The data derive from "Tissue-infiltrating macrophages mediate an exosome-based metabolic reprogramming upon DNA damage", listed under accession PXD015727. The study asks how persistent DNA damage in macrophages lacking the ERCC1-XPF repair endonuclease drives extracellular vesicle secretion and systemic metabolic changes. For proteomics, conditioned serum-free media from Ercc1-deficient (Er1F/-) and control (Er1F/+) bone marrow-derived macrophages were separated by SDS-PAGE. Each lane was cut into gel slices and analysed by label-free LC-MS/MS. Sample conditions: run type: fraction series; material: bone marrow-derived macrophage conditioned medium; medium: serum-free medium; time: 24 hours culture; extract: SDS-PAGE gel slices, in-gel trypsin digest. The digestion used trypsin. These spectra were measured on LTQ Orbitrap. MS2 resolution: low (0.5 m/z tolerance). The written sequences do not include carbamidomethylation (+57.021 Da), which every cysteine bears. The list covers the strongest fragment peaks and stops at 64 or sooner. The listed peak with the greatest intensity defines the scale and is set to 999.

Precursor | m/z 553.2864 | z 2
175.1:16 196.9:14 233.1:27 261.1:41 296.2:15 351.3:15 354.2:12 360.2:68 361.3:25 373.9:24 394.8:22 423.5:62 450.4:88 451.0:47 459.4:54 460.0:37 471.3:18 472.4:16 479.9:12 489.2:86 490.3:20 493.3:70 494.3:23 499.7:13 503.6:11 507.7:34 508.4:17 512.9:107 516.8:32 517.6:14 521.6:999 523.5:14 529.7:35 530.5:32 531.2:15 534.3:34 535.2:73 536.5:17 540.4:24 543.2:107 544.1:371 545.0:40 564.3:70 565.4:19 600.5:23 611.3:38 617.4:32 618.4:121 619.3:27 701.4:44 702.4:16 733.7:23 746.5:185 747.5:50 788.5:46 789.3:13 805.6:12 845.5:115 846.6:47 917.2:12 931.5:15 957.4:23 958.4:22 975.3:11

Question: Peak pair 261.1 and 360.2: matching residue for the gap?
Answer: Peak-to-peak difference 99.1; matches valine (V), residue mass 99.1.

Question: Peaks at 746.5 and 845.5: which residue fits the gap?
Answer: The peaks are 99.0 apart, matching valine (V) with residue mass 99.1.

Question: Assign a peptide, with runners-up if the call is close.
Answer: M(+15.99)LVKEQGER (0.99)

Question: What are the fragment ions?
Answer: 489.2 y4, 618.4 y5, 746.5 y6, 845.5 y7, 423.5 y7(2+), 261.1 b2, 360.2 b3, 617.4 b5, 233.1 a2, 544.1 prec-H2O(2+), 490.3 y4 M+1, 619.3 y5 M+1, 747.5 y6 M+1, 846.6 y7 M+1

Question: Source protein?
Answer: Coronin-1B (Coro1b, Q9WUM3), residues 460 to 468.

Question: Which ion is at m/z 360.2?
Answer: Peak at m/z 360.2, assigned b3: the first 3 residues (MLV), charge 1+.